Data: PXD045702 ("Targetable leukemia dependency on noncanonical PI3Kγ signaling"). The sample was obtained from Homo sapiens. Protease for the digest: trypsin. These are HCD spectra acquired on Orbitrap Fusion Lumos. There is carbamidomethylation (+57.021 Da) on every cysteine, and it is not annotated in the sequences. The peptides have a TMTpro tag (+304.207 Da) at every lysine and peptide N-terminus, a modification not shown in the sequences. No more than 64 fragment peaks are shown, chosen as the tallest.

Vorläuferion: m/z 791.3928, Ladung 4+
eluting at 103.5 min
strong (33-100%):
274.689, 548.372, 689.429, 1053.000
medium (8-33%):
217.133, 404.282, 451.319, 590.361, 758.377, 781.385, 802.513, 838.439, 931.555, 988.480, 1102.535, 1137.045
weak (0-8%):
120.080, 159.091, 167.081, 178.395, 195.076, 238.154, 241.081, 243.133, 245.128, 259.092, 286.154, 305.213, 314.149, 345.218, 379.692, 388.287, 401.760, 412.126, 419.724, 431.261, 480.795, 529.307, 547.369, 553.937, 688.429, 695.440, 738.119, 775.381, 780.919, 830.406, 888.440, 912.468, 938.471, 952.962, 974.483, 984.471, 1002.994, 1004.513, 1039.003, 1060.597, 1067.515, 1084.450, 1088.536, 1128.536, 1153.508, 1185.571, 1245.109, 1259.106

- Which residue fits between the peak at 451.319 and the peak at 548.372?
  With a residue mass of 97.053, proline (P) matches the gap of 97.053.

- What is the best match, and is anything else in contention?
  VWVLEEEGDEEREAEVS(+79.97)PFPK
How sure: firm
Next best: n/a

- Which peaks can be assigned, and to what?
  y2 = 548.372, y2++ = 274.689, b15++ = 1053.000, b3 = 689.429, b17-H3PO4++ = 1137.045, y1 = 451.319, b4 = 802.513, b2 = 590.361, b14++ = 988.480, b16++ = 1102.535, b1 = 404.282, b5 = 931.555, internal PF-CO = 217.133, y3 = 695.440, b19-H3PO4++ = 1259.106, y14-H3PO4++ = 938.471, b18-H3PO4++ = 1185.571, internal WV = 286.154, b6 = 1060.597, internal LE = 243.133, b13++ = 952.962, internal EE = 259.092, y15-H3PO4++ = 1002.994, imm(F) = 120.080, imm(W) = 159.091, y6-H3PO4++ = 480.795, internal S(+79.97)PF = 412.126, y5-H3PO4++ = 431.261, y16-H3PO4++ = 1067.515, internal EE-H2O = 241.081, cleaved tag = 305.213, internal PF = 245.128, b12++ = 888.440

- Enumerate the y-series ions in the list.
  y1, y2 and y3.

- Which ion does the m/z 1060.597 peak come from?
  The signal at m/z 1060.597 is annotated b6: the first 6 residues (VWVLEE), charge 1+.

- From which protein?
  Apolipoprotein B receptor (APOBR, Q0VD83), residues 406 to 426.